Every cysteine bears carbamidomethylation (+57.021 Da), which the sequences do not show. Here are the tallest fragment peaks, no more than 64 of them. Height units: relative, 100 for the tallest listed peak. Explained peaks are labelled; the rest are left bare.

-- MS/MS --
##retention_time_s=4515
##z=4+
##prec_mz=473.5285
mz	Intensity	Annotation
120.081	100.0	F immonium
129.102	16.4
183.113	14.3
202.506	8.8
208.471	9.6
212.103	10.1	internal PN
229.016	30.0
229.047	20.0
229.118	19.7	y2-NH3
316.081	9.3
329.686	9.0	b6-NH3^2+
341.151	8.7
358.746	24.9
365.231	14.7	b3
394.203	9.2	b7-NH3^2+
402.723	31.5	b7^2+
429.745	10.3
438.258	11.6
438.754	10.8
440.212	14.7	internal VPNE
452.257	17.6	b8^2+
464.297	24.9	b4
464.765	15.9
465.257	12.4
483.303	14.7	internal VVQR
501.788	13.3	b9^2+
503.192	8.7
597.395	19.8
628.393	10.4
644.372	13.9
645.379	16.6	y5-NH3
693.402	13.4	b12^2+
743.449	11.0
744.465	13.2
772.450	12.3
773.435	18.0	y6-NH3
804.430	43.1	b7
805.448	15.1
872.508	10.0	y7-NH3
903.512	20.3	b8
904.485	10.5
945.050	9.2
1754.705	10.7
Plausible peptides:
1. KHVVPNEVVVQRLFQV (90%)
Chemical formula: C87H143N25O22; Calculated mass: 1890.0840 Da; Error: +0.5 ppm; Backbone bonds with an ion: 6 of 15; Neutral mass: 1890.085 Da; Order not fixed by the main ion series: K1-V3, P5-E7, V10-R12, L13-V16

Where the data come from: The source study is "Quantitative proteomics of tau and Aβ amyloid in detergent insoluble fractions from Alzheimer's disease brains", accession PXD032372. Organism of origin: Homo sapiens. Sample details: material: frontal cortex; clinical group: Alzheimer's disease. Proteins were proteolysed with Lys-N. Instrument: Orbitrap Eclipse (fragmentation by HCD).